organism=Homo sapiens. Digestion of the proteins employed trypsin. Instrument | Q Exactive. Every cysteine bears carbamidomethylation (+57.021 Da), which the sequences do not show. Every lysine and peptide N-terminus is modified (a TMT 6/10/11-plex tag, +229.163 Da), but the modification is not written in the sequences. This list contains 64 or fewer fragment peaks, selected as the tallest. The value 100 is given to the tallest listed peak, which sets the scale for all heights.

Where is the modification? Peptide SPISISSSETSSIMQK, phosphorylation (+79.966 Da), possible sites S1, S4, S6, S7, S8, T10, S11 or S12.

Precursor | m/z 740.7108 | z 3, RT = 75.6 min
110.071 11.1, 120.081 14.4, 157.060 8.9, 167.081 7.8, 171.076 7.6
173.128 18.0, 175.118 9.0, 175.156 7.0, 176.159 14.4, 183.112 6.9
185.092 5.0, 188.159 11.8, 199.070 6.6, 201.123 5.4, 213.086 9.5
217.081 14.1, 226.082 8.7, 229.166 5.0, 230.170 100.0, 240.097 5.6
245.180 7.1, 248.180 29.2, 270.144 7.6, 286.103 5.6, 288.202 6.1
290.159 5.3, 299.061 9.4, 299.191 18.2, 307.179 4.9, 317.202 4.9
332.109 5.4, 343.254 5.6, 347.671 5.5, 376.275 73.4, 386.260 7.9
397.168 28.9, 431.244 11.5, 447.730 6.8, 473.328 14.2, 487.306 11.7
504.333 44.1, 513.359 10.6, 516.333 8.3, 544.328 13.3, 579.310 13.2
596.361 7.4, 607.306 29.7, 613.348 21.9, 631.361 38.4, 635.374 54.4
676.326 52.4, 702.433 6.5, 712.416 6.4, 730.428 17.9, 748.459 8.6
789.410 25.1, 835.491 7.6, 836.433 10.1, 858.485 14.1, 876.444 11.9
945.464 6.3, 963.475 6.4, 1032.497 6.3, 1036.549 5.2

The ions b1 at 397.168 and b3 at 607.306 fit S1 and not S4. b1 at 397.168 and b3 at 607.306 can be explained by S1 but not by S6. Placement on S1 fits b1 at 397.168 and b3 at 607.306; placement on S7 does not. The residue carrying it is S1: S(ph)PISISSSETSSIMQK.

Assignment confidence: 99%
Ion assignments:
ion	m/z
whole tag	230.170
y1	376.275
b1	397.168
y2-NH3	487.306
y2	504.333
a3	579.310
b4-H3PO4	596.361
b3	607.306
y3	635.374
b4-H2O	676.326
y4	748.459
b5-H2O	789.410
y5	835.491
b6-H2O	876.444
b7-H2O	963.475